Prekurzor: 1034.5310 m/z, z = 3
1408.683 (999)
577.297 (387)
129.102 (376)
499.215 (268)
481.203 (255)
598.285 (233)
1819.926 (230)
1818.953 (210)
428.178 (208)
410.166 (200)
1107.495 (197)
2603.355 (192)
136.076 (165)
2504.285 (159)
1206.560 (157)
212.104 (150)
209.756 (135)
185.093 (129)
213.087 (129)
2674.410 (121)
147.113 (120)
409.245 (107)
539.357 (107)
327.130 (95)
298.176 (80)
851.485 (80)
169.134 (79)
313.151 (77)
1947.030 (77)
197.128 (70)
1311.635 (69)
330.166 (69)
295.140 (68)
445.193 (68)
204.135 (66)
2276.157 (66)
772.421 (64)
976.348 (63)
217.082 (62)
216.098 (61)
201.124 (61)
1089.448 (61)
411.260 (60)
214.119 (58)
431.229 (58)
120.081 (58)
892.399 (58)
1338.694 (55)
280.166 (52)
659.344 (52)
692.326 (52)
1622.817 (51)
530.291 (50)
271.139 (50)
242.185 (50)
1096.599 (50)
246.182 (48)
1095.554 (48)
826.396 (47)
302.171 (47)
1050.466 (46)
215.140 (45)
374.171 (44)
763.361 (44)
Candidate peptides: {"DPNTAVDISEIKPVTLPTDEDSILEYVK": 0.99}
PTMs: none; Molecular formula: C137H221N31O50; Matched intensity: 71%; Cleavages seen: 16 of 27; Source protein: Threonine synthase (thrC, P04990); Protein's organism: Bacillus subtilis; Precursor neutral mass: 3100.571 Da
Annotated peaks:
1408.683 (999) y12
577.297 (387) ?
129.102 (376) y1-H2O
499.215 (268) b5
481.203 (255) b5-H2O
598.285 (233) b6
1819.926 (230) ?
1818.953 (210) y16
428.178 (208) b4
410.166 (200) b4-H2O
1107.495 (197) ?
2603.355 (192) y23
136.076 (165) imm(Y)
2504.285 (159) y22
1206.560 (157) ?
212.104 (150) int PN
209.756 (135) ?
185.093 (129) a2
213.087 (129) b2
2674.410 (121) y24
147.113 (120) y1
409.245 (107) y3
539.357 (107) ?
327.130 (95) b3
298.176 (80) int PVT
851.485 (80) y7
169.134 (79) int PV-CO
313.151 (77) int PNT
1947.030 (77) y17
197.128 (70) int PV
1311.635 (69) y11
330.166 (69) int ISE
295.140 (68) int PNT-H2O
445.193 (68) int DISE
204.135 (66) ?
2276.157 (66) ?
772.421 (64) ?
976.348 (63) ?
217.082 (62) int SE
216.098 (61) int NT
201.124 (61) int IS
1089.448 (61) ?
411.260 (60) int PVTL
214.119 (58) ?
431.229 (58) ?
120.081 (58) ?
892.399 (58) ?
1338.694 (55) ?
280.166 (52) int PVT-H2O
659.344 (52) ?
692.326 (52) ?
1622.817 (51) y14
530.291 (50) ?
271.139 (50) ?
242.185 (50) int IK
1096.599 (50) ?
246.182 (48) y2
1095.554 (48) y9
826.396 (47) b8
302.171 (47) ?
1050.466 (46) ?
215.140 (45) int TL
374.171 (44) ?
763.361 (44) ?

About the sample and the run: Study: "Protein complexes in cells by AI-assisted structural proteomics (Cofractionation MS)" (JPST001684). The sample derives from Bacillus subtilis subsp. subtilis str. 168. Sample conditions: strain: 168. Enzyme used for proteolysis: trypsin. Measurements were performed with Q Exactive as the instrument.